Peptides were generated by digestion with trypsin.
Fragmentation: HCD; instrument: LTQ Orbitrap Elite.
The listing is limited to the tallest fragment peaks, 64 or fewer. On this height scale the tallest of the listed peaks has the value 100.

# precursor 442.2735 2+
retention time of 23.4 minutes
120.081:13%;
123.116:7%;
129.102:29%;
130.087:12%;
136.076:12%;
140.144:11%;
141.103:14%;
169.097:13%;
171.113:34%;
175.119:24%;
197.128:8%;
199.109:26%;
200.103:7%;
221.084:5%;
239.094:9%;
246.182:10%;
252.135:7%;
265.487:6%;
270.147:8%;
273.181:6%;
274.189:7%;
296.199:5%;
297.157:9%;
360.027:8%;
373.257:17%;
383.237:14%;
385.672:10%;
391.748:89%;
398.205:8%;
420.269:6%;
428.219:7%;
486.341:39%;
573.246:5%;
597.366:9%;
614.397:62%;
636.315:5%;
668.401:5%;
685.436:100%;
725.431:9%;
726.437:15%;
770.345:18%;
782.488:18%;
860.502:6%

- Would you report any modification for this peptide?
  No modification to report.

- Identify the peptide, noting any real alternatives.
  TPAQIVVR (high)

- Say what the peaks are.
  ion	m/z
y1 +R	175.119
y2 +V	274.189
y3 +V	373.257
y4 +I	486.341
y5 +Q	614.397
y6 +A	685.436
y7 +P	782.488
y7^2	391.748
b2 +TP	199.109
b3 +A	270.147
b4 +Q	398.205
y5-17	597.366
y6-17	668.401
y7-17^2	383.237
b3-18	252.135
a2	171.113
PA-28 internal	141.103
PA internal	169.097
AQ internal	200.103
PAQ internal	297.157

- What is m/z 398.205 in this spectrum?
  The signal at m/z 398.205 is annotated b4: the first 4 residues (TPAQ), charge 1+.